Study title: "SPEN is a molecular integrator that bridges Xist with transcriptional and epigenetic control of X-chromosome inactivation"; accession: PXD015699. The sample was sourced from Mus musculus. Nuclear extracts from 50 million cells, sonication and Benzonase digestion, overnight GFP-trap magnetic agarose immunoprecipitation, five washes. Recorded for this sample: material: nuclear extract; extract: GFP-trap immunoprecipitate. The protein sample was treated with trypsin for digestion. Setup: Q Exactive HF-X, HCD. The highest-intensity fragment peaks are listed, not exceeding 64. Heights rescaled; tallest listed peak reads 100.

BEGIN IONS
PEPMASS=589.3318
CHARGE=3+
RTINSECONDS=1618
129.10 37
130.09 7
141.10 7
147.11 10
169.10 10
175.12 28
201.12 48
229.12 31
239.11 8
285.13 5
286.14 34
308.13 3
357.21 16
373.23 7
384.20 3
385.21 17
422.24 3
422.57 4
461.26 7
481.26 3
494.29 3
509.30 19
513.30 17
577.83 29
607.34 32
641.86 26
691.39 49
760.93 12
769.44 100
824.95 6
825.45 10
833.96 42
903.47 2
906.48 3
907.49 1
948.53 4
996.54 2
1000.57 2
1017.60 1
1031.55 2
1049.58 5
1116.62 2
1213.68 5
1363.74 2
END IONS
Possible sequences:
1) VEGVVQHGSKPGLFRR	99%
Molecular formula: C78H128N26O21 | Theoretical neutral mass: 1764.9747 Da | Error: -0.7 ppm | Intensity explained: 76% | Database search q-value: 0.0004 | Protein match: Integrator complex subunit 7 (Ints7, Q7TQK1) | Measured neutral mass: 1764.974 Da
Peak labels:
- y14(2+), 769.44
- y12(2+), 691.39
- a2, 201.12
- y15(2+), 833.96
- b3, 286.14
- b2, 229.12
- y10(2+), 577.83
- y1, 175.12
- y11(2+), 641.86
- y9(2+), 509.30
- b4, 385.21
- y14(3+), 513.30
- a4, 357.21
- y14-NH3(2+), 760.93
- y15-NH3(2+), 825.45
- y6(2+), 373.23
- y3-NH3, 461.26
- y15-H2O(2+), 824.95
- y13(3+), 494.29
- y9-NH3, 1000.57
- y9, 1017.60